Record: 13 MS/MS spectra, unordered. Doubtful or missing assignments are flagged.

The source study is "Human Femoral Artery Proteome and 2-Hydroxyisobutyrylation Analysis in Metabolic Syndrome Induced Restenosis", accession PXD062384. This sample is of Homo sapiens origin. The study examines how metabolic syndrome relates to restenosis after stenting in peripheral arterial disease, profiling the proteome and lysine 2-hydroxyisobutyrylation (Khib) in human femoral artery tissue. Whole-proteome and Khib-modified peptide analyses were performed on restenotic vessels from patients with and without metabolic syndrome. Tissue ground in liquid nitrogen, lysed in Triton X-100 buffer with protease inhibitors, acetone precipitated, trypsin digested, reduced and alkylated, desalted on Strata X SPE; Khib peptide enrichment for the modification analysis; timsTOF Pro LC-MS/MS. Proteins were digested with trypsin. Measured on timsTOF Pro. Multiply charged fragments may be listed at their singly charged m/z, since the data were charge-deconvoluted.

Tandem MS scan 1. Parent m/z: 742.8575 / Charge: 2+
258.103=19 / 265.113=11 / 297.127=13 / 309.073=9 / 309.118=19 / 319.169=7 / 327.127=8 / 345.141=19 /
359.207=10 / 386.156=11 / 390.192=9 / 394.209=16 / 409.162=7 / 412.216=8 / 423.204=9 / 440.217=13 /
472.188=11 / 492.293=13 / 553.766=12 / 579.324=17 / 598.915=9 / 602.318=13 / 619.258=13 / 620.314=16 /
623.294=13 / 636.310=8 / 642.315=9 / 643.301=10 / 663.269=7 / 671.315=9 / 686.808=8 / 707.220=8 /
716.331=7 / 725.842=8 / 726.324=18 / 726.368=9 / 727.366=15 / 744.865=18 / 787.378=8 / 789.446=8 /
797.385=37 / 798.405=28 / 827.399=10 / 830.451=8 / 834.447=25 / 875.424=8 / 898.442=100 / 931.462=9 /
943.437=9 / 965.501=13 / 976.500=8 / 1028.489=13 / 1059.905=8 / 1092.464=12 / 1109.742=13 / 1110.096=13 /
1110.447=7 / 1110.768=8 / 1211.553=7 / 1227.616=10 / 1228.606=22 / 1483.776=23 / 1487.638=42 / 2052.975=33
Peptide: Q[Deamidated]QSLETAM[Oxidation]SFVAR [90%] / QQ[Deamidated]SLETAM[Oxidation]SFVAR [10%]
Too few site-determining ions to place the modification firmly.
PTMs: deamidation on Q1 and oxidation on M8; From protein: Collagen alpha-3(VI) chain (COL6A3, P12111); Organism: Homo sapiens; Precursor neutral mass: 1483.700 Da; Residues whose order the peaks leave open: Q1-Q2, L4-E5, F10-R13
Marked peaks for the first candidate: {"b2": 258.103, "b3-H2O": 327.127, "b3": 345.141, "y7-H2O^2": 390.192, "b4-H2O": 440.217, "y4": 492.293, "y5": 579.324, "y6": 726.368, "y7": 797.385, "y8-CH4SO": 834.447, "y8": 898.442, "y11": 1227.616}

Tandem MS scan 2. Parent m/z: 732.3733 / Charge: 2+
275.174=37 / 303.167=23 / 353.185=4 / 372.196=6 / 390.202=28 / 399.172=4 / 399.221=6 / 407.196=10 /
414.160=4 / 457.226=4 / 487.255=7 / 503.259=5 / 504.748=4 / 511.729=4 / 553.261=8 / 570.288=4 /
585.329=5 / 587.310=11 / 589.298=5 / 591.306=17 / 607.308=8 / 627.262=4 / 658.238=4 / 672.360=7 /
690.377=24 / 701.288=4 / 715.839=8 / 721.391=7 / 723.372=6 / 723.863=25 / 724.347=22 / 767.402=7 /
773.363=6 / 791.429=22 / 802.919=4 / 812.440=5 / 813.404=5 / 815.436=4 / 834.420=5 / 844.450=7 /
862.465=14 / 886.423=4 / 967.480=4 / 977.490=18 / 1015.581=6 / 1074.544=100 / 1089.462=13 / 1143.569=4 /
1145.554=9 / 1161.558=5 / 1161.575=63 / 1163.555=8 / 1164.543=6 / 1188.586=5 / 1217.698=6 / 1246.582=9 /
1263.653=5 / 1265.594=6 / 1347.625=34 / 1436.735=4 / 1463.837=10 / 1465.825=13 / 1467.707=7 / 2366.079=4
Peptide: [Delta:H(2)C(2)]-YLSPDATVSTEVR [85%] / another sequence or form [15%]
PTMs: an acetaldehyde adduct on the N-terminus; From protein: Adipocyte enhancer-binding protein 1 (AEBP1, Q8IUX7); Organism: Homo sapiens; Precursor neutral mass: 1462.732 Da; Residues whose order the peaks leave open: Y1-L2, S9-R13
Marked peaks: {"a2": 275.174, "b2": 303.167, "b3-H2O": 372.196, "b3": 390.202, "b4": 487.255, "y5": 591.306, "y6-H2O": 672.360, "y6": 690.377, "precursor-H2O^2": 723.372, "precursor-NH3^2": 723.863, "y7": 791.429, "y8-H2O": 844.450, "y8": 862.465, "y9": 977.490, "y10": 1074.544, "y11-H2O": 1143.569, "y11": 1161.575}

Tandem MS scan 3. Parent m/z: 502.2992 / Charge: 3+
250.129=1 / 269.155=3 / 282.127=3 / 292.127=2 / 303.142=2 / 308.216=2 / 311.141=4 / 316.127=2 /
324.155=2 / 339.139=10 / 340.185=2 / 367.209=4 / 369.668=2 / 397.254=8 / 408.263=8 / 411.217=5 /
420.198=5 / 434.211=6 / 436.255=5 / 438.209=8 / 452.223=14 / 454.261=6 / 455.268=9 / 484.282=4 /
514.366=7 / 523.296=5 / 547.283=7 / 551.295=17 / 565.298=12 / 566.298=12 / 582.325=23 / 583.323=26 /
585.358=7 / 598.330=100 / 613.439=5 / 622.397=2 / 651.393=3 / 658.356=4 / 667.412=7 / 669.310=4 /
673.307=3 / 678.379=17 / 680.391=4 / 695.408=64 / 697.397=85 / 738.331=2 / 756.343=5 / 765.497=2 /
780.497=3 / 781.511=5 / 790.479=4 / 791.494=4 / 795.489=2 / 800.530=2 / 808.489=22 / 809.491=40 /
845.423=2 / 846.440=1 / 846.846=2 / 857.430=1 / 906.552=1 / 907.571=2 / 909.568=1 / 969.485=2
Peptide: [Delta:H(2)C(2)]-KGLEQLLVGGSHLK [75%] / another sequence or form [25%]
Precursor neutral mass: 1503.876 Da
Marked peaks: {"int(GGSH)": 339.139, "y3": 397.254, "b4-H2O": 436.255, "b4": 454.261, "y4": 484.282, "y5-H2O": 523.296, "b5-NH3": 565.298, "b5": 582.325, "y6": 598.330, "a6": 667.412, "b6-NH3": 678.379, "b6": 695.408, "y7": 697.397, "a7": 780.497, "b7-H2O": 790.479, "b7": 808.489, "b8": 907.571}

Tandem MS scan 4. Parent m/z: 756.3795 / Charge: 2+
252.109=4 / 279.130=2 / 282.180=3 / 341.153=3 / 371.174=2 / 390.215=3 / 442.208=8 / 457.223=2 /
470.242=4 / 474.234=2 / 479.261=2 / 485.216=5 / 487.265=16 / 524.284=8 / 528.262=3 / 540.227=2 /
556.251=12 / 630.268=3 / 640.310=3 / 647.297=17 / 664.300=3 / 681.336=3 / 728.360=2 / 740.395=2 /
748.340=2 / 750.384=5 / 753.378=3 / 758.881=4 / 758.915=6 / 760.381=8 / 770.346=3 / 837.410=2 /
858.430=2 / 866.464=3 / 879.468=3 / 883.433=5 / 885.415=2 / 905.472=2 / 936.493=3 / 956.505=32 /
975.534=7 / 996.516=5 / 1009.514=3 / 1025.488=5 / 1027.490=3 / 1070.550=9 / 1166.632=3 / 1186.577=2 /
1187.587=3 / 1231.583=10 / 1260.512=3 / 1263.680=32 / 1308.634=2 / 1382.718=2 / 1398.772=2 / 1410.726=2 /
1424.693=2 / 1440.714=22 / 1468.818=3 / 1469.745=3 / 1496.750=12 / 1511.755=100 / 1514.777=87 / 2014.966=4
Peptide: APIC[Carbamidomethyl]NPVLC[Carbamidomethyl]PWGK [99%]
PTMs: carbamidomethylation on C4 and carbamidomethylation on C9; From protein: S-formylglutathione hydrolase (ESD, P10768); Organism: Homo sapiens; Precursor neutral mass: 1510.744 Da; Residues whose order the peaks leave open: P2-I3, P6-V7, G12-K13
Marked peaks: {"b3": 282.180, "int(PIC[Carbamidomethyl])": 371.174, "y3": 390.215, "b4": 442.208, "y4-NH3": 470.242, "int(PIC[Carbamidomethyl]N)": 485.216, "y4": 487.265, "a5": 528.262, "b5": 556.251, "y5-NH3": 630.268, "y5": 647.297, "int(PIC[Carbamidomethyl]NPV)": 681.336, "int(PVLC[Carbamidomethyl]PW)": 753.378, "y6": 760.381, "y8": 956.505, "b9": 1025.488, "y9": 1070.550, "b11": 1308.634, "y12": 1440.714, "precursor": 1511.755}

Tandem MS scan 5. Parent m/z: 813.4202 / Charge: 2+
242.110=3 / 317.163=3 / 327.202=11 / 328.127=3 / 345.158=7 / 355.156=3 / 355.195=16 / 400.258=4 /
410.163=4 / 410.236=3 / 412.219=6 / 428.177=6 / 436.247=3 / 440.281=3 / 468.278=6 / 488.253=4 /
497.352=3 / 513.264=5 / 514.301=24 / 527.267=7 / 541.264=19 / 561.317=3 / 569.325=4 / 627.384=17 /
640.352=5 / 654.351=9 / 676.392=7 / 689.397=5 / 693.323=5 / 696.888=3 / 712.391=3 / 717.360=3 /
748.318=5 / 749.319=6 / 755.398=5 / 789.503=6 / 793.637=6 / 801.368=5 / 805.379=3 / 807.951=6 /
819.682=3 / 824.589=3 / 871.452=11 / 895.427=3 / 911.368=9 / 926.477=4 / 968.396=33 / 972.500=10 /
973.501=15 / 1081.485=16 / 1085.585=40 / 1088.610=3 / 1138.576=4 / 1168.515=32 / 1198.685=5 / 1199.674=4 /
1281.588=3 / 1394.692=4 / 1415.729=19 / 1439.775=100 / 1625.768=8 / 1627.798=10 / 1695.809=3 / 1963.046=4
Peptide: GEP[Oxidation]GAILTEDIPLER [70%] / another sequence or form [30%]
Precursor neutral mass: 1624.826 Da
Marked peaks: {"b5-H2O": 410.163, "b5": 428.177, "a6": 513.264, "y4": 514.301, "b6": 541.264, "y5": 627.384, "b7": 654.351, "b8": 755.398, "y7": 871.452, "y8": 972.500, "y9": 1085.585, "y10": 1198.685, "y13": 1439.775}

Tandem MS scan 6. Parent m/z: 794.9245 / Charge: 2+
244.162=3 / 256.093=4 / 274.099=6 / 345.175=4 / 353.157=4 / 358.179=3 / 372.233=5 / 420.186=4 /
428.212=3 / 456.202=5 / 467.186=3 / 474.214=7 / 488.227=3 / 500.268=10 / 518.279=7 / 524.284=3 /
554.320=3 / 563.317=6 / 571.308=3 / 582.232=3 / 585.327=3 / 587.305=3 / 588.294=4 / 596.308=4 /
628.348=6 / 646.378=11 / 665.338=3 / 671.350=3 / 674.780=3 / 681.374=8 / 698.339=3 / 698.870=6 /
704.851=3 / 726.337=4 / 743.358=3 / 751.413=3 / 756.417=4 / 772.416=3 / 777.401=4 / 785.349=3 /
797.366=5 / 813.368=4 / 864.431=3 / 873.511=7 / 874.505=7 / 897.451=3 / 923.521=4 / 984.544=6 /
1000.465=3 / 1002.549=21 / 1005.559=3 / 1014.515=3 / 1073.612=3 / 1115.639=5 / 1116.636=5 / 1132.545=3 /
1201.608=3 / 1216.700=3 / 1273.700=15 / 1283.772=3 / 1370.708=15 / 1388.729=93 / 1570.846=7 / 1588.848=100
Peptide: SLN[Deamidated]GTIENLKEELK [99%]
PTMs: deamidation on N3; From protein: Uveal autoantigen with coiled-coil domains and ankyrin repeats (UACA, Q9BZF9); Organism: Homo sapiens; Precursor neutral mass: 1587.834 Da; Residues whose order the peaks leave open: N8-L9, L13-K14
Marked peaks: {"b5-H2O": 456.202, "b5": 474.214, "y4-H2O": 500.268, "y4": 518.279, "b6": 587.305, "y11-H2O^2": 628.348, "y5": 646.378, "b12^2": 665.338, "b7-H2O": 698.339, "y13^2": 751.413, "b8-NH3": 813.368, "y7": 873.511, "y8-H2O": 984.544, "y8": 1002.549, "y9": 1115.639, "y9+i": 1116.636, "y10": 1216.700, "y11": 1273.700, "y12-H2O": 1370.708, "y12": 1388.729, "precursor": 1588.848}

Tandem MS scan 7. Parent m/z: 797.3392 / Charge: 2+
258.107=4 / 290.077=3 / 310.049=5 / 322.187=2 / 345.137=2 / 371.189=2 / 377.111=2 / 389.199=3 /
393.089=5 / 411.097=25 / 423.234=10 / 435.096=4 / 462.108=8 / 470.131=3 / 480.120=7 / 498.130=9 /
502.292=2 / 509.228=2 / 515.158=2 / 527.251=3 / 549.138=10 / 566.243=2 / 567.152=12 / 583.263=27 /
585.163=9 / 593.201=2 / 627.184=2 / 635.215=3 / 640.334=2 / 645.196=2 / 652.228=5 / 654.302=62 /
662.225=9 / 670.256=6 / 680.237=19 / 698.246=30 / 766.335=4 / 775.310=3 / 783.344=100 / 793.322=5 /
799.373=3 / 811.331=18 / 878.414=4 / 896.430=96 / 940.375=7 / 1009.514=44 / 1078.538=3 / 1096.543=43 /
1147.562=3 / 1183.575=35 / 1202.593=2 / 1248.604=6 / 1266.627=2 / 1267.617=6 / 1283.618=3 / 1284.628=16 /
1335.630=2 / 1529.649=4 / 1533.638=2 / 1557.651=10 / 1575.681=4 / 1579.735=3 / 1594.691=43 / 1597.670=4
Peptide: C[Cysteinyl]STSSLLEAC[Carbamidomethyl]TFR [85%] / another sequence or form [15%]
PTMs: cysteinylation on C1 and carbamidomethylation on C10; From protein: Serotransferrin (TF, P02787); Organism: Homo sapiens; Precursor neutral mass: 1592.664 Da; Residues whose order the peaks leave open: C1-S2, F12-R13
Marked peaks: {"b2": 310.049, "y2": 322.187, "int(TSSL)": 389.199, "b3-H2O": 393.089, "b3": 411.097, "y3": 423.234, "b4-H2O": 480.120, "b4": 498.130, "y4-NH3": 566.243, "b5-H2O": 567.152, "y4": 583.263, "b5": 585.163, "y5": 654.302, "a6": 670.256, "b6-H2O": 680.237, "b6": 698.246, "y6": 783.344, "b7-H2O": 793.322, "b7": 811.331, "y7-H2O": 878.414, "y7": 896.430, "b8": 940.375, "y8": 1009.514, "y9-H2O": 1078.538, "y9": 1096.543, "y10": 1183.575, "y11-H2O": 1266.627, "y11": 1284.628}

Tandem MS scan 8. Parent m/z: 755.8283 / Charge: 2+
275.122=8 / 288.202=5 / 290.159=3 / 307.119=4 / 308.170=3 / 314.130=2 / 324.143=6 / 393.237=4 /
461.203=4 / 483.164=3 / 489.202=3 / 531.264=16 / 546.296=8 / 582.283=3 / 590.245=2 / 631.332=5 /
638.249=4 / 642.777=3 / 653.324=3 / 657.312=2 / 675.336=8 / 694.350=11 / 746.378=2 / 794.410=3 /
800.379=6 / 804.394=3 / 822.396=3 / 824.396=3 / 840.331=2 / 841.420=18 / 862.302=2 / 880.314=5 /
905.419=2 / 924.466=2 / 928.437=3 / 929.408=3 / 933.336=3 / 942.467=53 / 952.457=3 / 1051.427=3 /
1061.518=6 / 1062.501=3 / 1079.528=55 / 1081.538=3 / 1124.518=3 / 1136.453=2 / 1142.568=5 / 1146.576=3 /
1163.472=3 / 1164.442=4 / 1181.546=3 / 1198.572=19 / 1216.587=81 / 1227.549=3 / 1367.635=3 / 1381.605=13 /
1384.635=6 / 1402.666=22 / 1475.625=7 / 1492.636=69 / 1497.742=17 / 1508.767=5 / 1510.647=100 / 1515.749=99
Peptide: EPC[Carbamidomethyl]GGLEDAVNEAK with a sodium ion in place of a proton (+21.982 Da); the site is not settled [40%] / another sequence or form [60%]
Precursor neutral mass: 1509.642 Da
Marked peaks: {"b5-H2O": 483.164, "y6": 631.332, "y12^2": 642.777, "y7": 746.378, "b8-H2O": 862.302, "b8": 880.314, "b9-H2O": 933.336, "y11": 1124.518, "b11": 1164.442, "y13": 1381.605, "precursor": 1510.647}

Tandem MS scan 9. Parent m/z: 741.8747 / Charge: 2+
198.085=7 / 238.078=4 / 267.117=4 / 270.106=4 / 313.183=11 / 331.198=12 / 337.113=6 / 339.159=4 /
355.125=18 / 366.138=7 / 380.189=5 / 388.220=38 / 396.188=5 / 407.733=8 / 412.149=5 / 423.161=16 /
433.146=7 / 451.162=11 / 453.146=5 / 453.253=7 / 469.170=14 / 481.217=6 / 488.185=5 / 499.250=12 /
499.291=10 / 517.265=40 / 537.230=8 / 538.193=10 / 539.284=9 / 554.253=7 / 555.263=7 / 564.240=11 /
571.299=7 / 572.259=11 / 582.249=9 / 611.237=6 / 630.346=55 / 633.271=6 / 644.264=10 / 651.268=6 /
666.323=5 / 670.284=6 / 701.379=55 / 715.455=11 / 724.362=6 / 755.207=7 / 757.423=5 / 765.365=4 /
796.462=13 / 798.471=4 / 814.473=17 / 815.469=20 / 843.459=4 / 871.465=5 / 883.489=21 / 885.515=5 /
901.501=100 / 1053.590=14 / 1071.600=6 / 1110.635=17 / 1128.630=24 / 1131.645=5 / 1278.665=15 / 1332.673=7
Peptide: D[Dehydrated]AGEGGLSLAIEGPSK [45%] / DAGE[Dehydrated]GGLSLAIEGPSK [40%] / another sequence or form [15%]
Too few site-determining ions to place the modification firmly.
From protein: Filamin-A (FLNA, P21333); Organism: Homo sapiens; Precursor neutral mass: 1481.735 Da
Marked peaks for the first candidate: {"a3": 198.085, "y3-H2O": 313.183, "y3": 331.198, "b4-H2O": 337.113, "b4": 355.125, "y4": 388.220, "y8^2": 407.733, "b5": 412.149, "b6-H2O": 451.162, "b6": 469.170, "y5-H2O": 499.250, "y10-NH3^2": 499.291, "y5": 517.265, "b7-H2O": 564.240, "b7": 582.249, "y6": 630.346, "b8-H2O": 651.268, "y7": 701.379, "y8-H2O": 796.462, "y8": 814.473, "y9-H2O": 883.489, "y9": 901.501, "y11-H2O": 1053.590, "y11": 1071.600, "y12-H2O": 1110.635, "y12": 1128.630}

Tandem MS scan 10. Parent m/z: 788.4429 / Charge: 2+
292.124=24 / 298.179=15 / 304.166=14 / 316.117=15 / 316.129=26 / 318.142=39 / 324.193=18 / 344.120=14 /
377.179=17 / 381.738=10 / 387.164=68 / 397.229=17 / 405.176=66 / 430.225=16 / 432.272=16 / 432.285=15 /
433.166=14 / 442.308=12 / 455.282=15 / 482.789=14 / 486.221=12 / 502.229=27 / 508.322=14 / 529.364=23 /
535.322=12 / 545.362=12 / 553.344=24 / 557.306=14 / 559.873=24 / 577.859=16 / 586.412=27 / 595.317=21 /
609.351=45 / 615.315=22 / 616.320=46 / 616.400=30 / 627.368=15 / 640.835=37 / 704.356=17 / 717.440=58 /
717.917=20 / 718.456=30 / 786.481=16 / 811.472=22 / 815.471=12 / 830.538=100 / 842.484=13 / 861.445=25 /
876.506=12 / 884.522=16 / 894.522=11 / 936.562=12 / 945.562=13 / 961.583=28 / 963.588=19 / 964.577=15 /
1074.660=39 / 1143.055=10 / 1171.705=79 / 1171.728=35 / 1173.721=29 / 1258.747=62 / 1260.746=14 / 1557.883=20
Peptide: [Delta:H(2)C(2)]-AGYSPIMLTALATLK [90%]
PTMs: an acetaldehyde adduct on the N-terminus; From protein: KN motif and ankyrin repeat domain-containing protein 2 (KANK2, Q63ZY3); Organism: Homo sapiens; Precursor neutral mass: 1574.871 Da; Residues whose order the peaks leave open: A1-Y3, A12-K15
Marked peaks: {"b3": 318.142, "a4": 377.179, "b4-H2O": 387.164, "b4": 405.176, "y4": 432.285, "b5": 502.229, "y5": 545.362, "b6": 615.315, "y6": 616.400, "y7": 717.440, "y8": 830.538, "y9": 961.583, "y10": 1074.660, "y11": 1171.705, "y12": 1258.747}

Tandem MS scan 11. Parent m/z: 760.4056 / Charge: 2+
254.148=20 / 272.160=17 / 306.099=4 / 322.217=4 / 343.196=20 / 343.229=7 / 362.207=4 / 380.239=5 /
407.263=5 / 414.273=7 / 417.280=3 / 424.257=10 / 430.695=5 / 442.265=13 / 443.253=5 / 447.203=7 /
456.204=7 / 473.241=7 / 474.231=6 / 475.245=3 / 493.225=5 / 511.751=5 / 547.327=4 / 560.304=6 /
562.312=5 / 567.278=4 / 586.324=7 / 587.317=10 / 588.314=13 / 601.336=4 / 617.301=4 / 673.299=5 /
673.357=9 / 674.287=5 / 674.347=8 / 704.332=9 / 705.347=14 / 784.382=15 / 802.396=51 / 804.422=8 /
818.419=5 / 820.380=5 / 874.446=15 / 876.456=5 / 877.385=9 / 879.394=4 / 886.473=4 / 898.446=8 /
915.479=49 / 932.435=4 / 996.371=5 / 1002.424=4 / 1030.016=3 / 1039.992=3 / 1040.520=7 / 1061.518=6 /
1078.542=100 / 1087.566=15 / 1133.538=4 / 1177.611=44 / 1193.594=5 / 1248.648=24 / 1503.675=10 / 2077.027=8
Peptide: ATVAVYLESLQD[Dehydrated]TK [45%] / ATVAVYLESLQDT[Dehydrated]K [40%]
Too few site-determining ions to place the modification firmly.
From protein: Apolipoprotein B-100 (APOB, P04114); Organism: Homo sapiens; Precursor neutral mass: 1518.797 Da
Marked peaks for the first candidate: {"b3-H2O": 254.148, "b3": 272.160, "b4": 343.196, "a5": 414.273, "b5-H2O": 424.257, "b5": 442.265, "int(LESL)": 443.253, "y4-NH3": 456.204, "y4": 473.241, "y5": 586.324, "b6-H2O": 587.317, "y6": 673.357, "y7-H2O": 784.382, "y7": 802.396, "y8-NH3": 898.446, "y8": 915.479, "y9-NH3": 1061.518, "y9": 1078.542, "y10": 1177.611, "y11": 1248.648}

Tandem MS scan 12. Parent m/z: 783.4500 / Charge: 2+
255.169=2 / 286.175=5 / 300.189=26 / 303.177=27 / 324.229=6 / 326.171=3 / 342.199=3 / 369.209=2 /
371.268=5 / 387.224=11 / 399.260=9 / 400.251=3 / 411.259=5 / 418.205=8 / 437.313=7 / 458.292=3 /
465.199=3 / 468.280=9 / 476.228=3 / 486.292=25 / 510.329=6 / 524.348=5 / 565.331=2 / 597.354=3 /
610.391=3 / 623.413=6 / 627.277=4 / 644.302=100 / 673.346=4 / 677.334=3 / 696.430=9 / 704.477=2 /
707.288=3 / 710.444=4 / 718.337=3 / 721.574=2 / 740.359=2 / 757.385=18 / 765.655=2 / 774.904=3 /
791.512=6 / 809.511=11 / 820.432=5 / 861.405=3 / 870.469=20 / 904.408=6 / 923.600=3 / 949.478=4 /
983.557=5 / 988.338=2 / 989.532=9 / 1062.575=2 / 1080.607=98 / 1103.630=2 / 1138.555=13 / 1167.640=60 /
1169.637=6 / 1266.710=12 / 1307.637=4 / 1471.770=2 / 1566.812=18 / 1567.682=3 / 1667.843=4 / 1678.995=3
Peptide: SIVVSPILIPEN[Deamidated]QR [98%]
PTMs: deamidation on N12; From protein: Cadherin-13 (CDH13, P55290); Organism: Homo sapiens; Precursor neutral mass: 1564.885 Da; Residues whose order the peaks leave open: S1-V3, P10-E11, Q13-R14
Marked peaks: {"int(VVS)": 286.175, "b3": 300.189, "y2": 303.177, "int(PIL)": 324.229, "a4": 371.268, "b4": 399.260, "int(SPIL)": 411.259, "y3": 418.205, "int(PILI)": 437.313, "b5-H2O": 468.280, "b5": 486.292, "b6-H2O": 565.331, "y5-NH3": 627.277, "y5": 644.302, "b7": 696.430, "y6-NH3": 740.359, "y6": 757.385, "b8-H2O": 791.512, "b8": 809.511, "y7": 870.469, "y8": 983.557, "y9": 1080.607, "y10": 1167.640, "y11": 1266.710}

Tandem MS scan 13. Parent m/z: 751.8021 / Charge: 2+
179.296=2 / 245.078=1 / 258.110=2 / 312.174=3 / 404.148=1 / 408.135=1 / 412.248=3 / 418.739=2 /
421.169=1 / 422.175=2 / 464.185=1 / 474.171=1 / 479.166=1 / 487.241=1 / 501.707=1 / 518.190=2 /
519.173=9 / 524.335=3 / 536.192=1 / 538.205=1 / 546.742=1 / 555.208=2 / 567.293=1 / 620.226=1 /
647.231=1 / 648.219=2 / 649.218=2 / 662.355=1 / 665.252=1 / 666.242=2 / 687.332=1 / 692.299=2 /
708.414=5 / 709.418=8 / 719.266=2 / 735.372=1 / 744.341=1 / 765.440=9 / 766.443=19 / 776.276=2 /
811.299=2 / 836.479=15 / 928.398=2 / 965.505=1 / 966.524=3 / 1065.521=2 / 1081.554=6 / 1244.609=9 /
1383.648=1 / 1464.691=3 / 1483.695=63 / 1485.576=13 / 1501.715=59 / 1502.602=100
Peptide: unknown
Precursor neutral mass: 1501.590 Da